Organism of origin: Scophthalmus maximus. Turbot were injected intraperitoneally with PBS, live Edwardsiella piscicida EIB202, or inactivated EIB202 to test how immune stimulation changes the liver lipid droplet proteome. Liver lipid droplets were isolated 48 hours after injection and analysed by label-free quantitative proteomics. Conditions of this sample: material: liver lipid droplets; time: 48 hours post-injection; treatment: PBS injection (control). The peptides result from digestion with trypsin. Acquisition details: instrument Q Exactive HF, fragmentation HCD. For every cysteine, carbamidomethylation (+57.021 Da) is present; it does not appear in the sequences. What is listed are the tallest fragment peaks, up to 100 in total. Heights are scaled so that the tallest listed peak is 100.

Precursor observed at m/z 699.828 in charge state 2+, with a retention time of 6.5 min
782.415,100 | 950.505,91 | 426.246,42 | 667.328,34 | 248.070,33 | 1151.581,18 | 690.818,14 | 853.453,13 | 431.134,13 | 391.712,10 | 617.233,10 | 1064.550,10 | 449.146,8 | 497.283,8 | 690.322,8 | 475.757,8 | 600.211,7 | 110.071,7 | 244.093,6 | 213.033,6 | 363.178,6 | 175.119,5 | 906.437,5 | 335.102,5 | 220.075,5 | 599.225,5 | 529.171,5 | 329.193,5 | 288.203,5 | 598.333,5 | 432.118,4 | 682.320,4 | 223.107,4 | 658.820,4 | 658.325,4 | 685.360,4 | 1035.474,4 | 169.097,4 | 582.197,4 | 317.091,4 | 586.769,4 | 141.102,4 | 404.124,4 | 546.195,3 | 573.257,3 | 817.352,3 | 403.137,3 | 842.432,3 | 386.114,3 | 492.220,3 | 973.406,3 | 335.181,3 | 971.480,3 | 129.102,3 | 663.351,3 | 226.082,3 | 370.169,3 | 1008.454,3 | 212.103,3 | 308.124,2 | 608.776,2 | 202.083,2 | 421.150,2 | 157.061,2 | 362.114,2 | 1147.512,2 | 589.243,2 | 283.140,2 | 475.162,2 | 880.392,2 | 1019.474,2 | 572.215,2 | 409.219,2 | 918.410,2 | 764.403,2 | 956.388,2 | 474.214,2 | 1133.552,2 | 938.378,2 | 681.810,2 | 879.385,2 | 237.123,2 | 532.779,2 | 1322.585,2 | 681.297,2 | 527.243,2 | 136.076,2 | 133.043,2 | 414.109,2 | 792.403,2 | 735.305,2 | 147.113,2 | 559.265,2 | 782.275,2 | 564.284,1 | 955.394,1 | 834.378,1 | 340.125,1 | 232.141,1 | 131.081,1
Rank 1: SCSNPAPSTAPPGR - 99%
Modifications: only the fixed ones
Formula: C56H91N19O21S
Explained intensity: 70%
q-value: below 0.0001
Source protein: Properdin (LOC118289100, A0A8D3D3Y0)
Location: 392-405
Taxon: Scophthalmus maximus
Residues the ladder does not order: S1-C2
Fragment assignments:
- 133.043: imm(C(cam))
- 141.102: PA-CO internal
- 169.097: PA internal
- 175.119: y1
- 202.083: SN internal
- 212.103: NP internal
- 220.075: a2
- 232.141: y2
- 248.070: b2
- 283.140: NPA internal
- 317.091: b3-H2O
- 329.193: y3
- 335.102: b3
- 362.114: CSN internal
- 391.712: y8++
- 409.219: y4-NH3
- 421.150: a4
- 426.246: y4
- 431.134: b4-H2O
- 432.118: b4-NH3
- 449.146: b4
- 475.757: y10++
- 497.283: y5
- 529.171: b5-NH3
- 532.779: y11++
- 546.195: b5
- 589.243: a6
- 598.333: y6
- 599.225: b6-H2O
- 600.211: b6-NH3
- 617.233: b6
- 685.360: y7
- 690.818: p-H2O++
- 764.403: y8-H2O
- 782.415: y8
- 853.453: y9
- 950.505: y10
- 955.394: b10-H2O
- 973.406: b10
- 1064.550: y11
- 1151.581: y12